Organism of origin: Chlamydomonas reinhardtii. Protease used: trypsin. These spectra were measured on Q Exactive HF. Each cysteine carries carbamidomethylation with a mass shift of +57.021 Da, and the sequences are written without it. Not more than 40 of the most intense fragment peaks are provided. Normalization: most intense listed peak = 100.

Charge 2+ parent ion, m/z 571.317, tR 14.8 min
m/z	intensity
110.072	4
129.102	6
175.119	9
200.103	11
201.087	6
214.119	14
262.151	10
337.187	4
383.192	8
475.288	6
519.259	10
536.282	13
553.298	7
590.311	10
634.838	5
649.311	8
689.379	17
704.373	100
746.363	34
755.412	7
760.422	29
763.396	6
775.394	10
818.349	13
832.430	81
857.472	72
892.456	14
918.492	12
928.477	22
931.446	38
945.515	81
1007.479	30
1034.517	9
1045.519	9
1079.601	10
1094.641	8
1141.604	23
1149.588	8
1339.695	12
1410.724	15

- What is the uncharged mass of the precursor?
  Using (m/z − 1.00728) × 2, the mass is 1140.619 Da.

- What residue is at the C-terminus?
  Lysine, written K.

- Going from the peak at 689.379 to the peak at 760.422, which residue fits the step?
  The gap is 71.043, which matches alanine (A), residue mass 71.037.

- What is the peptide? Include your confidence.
  VNAPAVDVATGK [99%]

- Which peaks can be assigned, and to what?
  129.102	y1-H2O+
214.119	b2+
475.288	y5+
590.311	y6+
689.379	y7+
760.422	y8+
857.472	y9+